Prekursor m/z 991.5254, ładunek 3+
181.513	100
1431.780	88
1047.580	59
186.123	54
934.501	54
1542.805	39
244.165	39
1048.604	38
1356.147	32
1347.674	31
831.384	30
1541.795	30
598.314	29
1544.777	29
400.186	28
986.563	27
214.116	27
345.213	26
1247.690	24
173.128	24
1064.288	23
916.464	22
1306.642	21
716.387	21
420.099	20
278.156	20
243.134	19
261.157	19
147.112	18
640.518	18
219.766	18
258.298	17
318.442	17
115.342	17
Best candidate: NVADVVIKFPEEEAPSTVLSQNLFTPK - fairly confident
Chemical formula: C135H214N32O43
Monoisotopic mass: 2971.5543 Da
Share of listed intensity explained: 54%
Bonds covered: 11 of 26
Taxon: Homo sapiens
Specificity: one end was not made by the enzyme
What each peak is: 147.11 y_1, 186.12 a_2, 214.12 b_2, 244.17 y_2, 261.16 internal LF, 345.21 y_3, 400.19 b_4, 598.31 b_6, 716.39 y_13++, 934.50 y_8, 986.56 b_9, 1047.58 y_9, 1247.69 y_11, 1431.78 y_13, 1541.80 b_14, 1542.81 b_14 isotope

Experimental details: Sample origin: Homo sapiens. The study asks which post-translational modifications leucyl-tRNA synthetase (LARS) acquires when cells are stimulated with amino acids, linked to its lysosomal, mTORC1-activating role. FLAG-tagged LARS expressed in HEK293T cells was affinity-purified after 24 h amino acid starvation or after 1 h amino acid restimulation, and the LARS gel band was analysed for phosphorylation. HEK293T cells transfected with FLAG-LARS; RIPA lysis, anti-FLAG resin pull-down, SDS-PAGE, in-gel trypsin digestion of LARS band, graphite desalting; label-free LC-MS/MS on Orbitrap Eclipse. Sample conditions: strain: HEK293T; material: cells; genotype: overexpression of FLAG-tagged LARS; extract: anti-FLAG affinity purification, in-gel digest of LARS band. Protease used: trypsin. The peptides were measured on Orbitrap Eclipse.